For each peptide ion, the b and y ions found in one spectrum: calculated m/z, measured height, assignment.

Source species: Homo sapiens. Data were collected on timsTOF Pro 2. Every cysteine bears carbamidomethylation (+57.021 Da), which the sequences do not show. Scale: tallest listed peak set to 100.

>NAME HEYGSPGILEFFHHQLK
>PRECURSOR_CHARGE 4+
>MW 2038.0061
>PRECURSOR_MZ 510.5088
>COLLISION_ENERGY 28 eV
mass	norm. int. [%]	Ion
267.109	50	b2+
388.255	60	y3+
430.172	79	b3+
487.194	39	b4+
525.314	32	y4+
543.280	79	y8++
574.226	100	b5+
599.822	33	y9++
656.364	25	y10++
684.875	48	y11++
728.300	65	b7+
809.442	27	y6+
956.510	11	y7+
1085.553	11	y8+
1198.637	23	y9+

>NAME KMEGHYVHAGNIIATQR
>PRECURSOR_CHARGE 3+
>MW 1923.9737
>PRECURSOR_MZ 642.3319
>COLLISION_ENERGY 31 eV
mass	norm. int. [%]	Ion
260.143	38	b2+
373.668	65	b6++
475.262	56	y4+
491.732	68	b8++
527.250	33	b9++
540.799	100	y10++
555.761	13	b10++
583.266	56	b5+
588.346	44	y5+
590.333	29	y11++
612.783	93	b11++
669.325	48	b12++
671.865	88	y12++
701.430	48	y6+
725.867	23	b13++
740.394	66	y13++
746.329	68	b6+
768.905	78	y14++
815.473	25	y7+
833.426	68	y15++
845.397	11	b7+
872.495	23	y8+
898.947	33	y16++
943.532	59	y9+
1080.591	48	y10+
1179.659	37	y11+
1342.723	32	y12+

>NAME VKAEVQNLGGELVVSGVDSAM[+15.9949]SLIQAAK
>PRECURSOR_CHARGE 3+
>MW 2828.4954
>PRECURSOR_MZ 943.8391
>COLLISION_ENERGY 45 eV
mass	norm. int. [%]	Ion
218.150	49	y2+
417.246	36	y4+
470.267	56	b9++
527.319	13	b5+
530.330	100	y5+
563.299	81	b11++
619.841	65	b12++
653.837	72	y13++
669.375	29	b13++
718.909	29	b14++
746.887	76	y15++
1150.577	99	y11+
1150.594	15	b23++
1393.699	95	y14+
1436.811	27	b14+

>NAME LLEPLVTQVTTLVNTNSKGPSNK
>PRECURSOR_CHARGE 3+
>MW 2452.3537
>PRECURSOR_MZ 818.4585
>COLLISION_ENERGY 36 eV
mass	norm. int. [%]	Ion
227.175	100	b2+
261.156	29	y2+
356.218	30	b3+
445.241	48	y4+
453.271	12	b4+
466.743	60	y9++
502.262	88	y5+
573.299	34	y11++
629.841	39	y12++
630.357	30	y6+
665.423	34	b6+
717.389	37	y7+
730.889	23	y14++
780.423	12	y15++
831.432	23	y8+
844.452	49	y16++
894.529	24	b8+
894.976	74	y17++
932.480	69	y9+
944.510	51	y18++
1001.052	60	y19++
1046.522	25	y10+
1049.579	75	y20++
1114.100	51	y21++
1145.591	48	y11+
1170.642	12	y22++
1258.675	35	y12+
1359.723	35	y13+
1460.770	28	y14+

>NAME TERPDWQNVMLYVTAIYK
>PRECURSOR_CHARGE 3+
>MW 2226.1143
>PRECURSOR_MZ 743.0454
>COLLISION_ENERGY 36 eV
mass	norm. int. [%]	Ion
310.176	51	y2+
387.199	100	b3+
457.212	66	b7++
485.784	52	y8++
494.297	65	y4+
514.233	70	b8++
563.767	57	b9++
595.345	62	y5+
599.278	62	b5+
629.288	44	b10++
694.413	13	y6+
785.358	20	b6+
857.477	27	y7+
913.416	62	b7+
970.561	95	y8+
1027.459	14	b8+
1101.601	13	y9+
1126.528	37	b9+
1257.568	13	b10+
1370.652	29	b11+

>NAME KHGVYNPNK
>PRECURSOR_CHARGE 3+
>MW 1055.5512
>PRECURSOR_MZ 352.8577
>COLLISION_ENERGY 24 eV
mass	norm. int. [%]	Ion
266.161	96	b2+
323.183	94	b3+
358.208	92	y3+
422.251	40	b4+
472.251	26	y4+
585.314	100	b5+

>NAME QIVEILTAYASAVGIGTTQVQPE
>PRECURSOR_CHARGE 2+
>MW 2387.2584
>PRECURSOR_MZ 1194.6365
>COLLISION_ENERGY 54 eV
mass	norm. int. [%]	Ion
242.150	100	b2+
245.113	94	y2+
341.218	26	b3+
373.172	24	y3+
583.345	12	b5+
600.299	28	y5+
696.429	16	b6+
797.477	69	b7+
859.416	91	y8+
868.514	12	b8+
972.500	51	y9+
1029.521	12	y10+
1031.577	65	b9+
1102.614	64	b10+
1128.589	36	y11+
1189.646	41	b11+
1357.696	14	y14+
1416.773	49	b14+

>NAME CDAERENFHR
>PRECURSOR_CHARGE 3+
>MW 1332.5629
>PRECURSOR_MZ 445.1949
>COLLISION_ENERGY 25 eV
mass	norm. int. [%]	Ion
276.065	26	b2+
312.178	27	y2+
347.102	23	b3+
429.720	30	y6++
459.246	49	y3+
494.241	59	y7++
529.760	93	y8++
573.289	14	y4+
580.233	14	b9++
587.273	100	y9++
632.246	10	b5+
702.332	12	y5+

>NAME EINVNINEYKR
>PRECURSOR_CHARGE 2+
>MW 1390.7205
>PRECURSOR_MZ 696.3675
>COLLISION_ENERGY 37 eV
mass	norm. int. [%]	Ion
303.214	8	y2+
357.177	53	b3+
456.245	40	b4+
466.277	45	y3+
570.288	29	b5+
595.320	10	y4+
683.372	27	b6+
709.363	100	y5+
822.447	48	y6+
926.458	21	b8+
936.490	58	y7+
1035.558	65	y8+
1149.601	73	y9+